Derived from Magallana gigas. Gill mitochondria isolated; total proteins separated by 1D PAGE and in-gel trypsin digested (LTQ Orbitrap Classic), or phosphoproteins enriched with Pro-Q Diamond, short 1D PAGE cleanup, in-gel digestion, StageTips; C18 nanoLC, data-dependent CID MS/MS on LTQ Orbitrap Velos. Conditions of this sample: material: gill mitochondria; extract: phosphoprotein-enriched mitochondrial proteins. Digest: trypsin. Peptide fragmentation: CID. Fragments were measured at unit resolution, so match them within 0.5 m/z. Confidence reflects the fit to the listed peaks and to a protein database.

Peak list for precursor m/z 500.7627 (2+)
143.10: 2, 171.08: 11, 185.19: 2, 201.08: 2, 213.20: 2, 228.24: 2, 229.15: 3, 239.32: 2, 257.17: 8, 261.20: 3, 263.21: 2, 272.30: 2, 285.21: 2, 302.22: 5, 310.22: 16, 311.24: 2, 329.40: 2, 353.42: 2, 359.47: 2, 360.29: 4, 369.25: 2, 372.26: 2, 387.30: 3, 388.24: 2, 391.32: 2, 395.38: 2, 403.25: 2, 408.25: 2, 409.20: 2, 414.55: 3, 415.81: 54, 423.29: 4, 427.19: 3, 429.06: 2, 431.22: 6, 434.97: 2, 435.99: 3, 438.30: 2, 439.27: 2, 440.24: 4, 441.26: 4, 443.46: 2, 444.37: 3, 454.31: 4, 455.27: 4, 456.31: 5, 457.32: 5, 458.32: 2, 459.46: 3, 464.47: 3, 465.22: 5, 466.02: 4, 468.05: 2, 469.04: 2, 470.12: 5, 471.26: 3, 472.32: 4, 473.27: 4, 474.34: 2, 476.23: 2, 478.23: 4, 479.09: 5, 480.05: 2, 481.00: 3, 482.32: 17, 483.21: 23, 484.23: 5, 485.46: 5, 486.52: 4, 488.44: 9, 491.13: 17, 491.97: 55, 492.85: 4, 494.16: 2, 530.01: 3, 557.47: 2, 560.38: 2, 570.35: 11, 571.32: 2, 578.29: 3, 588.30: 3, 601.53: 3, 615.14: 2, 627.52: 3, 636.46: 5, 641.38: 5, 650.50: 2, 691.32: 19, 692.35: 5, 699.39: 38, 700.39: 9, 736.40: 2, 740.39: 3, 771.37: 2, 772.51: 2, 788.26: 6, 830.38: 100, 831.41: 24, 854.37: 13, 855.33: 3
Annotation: 310.22 -> y2 +YK; 423.29 -> y3 +L; 570.35 -> y4 +F; 699.39 -> y5 +E; 830.38 -> y6 +M; 415.81 -> y6^2; 171.08 -> b2 +GL; 302.22 -> b3 +M; 431.22 -> b4 +E; 578.29 -> b5 +F; 691.32 -> b6 +L; 854.37 -> b7 +Y; 143.10 -> a2; 491.97 -> precursor-H2O^2; 571.32 -> y4 iso1; 692.35 -> b6 iso1; 700.39 -> y5 iso1; 831.41 -> y6 iso1; 855.33 -> b7 iso1
Best candidate: GLMEFLYK, almost certain
Mods: none
Chemical formula: C48H73N9O12S
Calculated mass: 999.5099 Da
Mass error: +0.9 ppm
Intensity explained: 57%
Bond coverage: 6 of 7
Measured neutral mass: 999.511 Da
Residues whose order the peaks leave open: G1-L2